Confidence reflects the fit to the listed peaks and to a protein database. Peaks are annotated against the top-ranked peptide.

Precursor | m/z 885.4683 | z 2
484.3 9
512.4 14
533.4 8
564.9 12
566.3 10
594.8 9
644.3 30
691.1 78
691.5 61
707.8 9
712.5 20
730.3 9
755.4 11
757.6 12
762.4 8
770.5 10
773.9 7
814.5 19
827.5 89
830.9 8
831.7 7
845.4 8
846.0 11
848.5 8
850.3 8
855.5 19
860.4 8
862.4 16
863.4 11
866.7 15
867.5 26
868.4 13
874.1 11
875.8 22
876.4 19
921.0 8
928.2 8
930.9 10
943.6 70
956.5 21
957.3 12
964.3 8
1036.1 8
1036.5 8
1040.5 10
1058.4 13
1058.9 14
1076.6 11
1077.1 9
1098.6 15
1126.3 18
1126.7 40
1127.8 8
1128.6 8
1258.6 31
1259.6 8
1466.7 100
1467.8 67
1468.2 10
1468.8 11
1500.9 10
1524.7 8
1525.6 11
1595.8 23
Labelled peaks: a4 (484.3) | b4 (512.4) | b5-NH3 (566.3) | y6 (644.3) | b6 (712.5) | y7 (757.6) | y8 (814.5) | b7 (827.5) | precursor-H2O 2+ (876.4) | y9 (943.6) | b8 (956.5) | b8 iso1 (957.3) | y10-H2O (1040.5) | y10 (1058.4) | b10 (1126.7) | b10 iso1 (1127.8) | y12 (1258.6) | y12 iso1 (1259.6) | y14 (1500.9) | b15 (1595.8)
Top candidate: IRLEAEDEGIPSTAIR
Probability correct: 0.99
Not ruled out: none close
Modifications: none
Monoisotopic mass: 1768.9319 Da
Mass error: -5.6 ppm
Protein: cyclin-dependent kinase (AB1Y20_009205, A0AB34K3X5)
Location: 35-50
Taxon: Prymnesium parvum
Observed mass: 1768.922 Da
Stretches of unproven order: I1-R2, L3-E4, A5-E6, P11-I15

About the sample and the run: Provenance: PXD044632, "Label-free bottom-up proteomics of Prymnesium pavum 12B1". Material from Prymnesium parvum was analysed. For digestion, trypsin was used. These are CID spectra acquired on Orbitrap Fusion. Fragment tolerance: 0.5 m/z.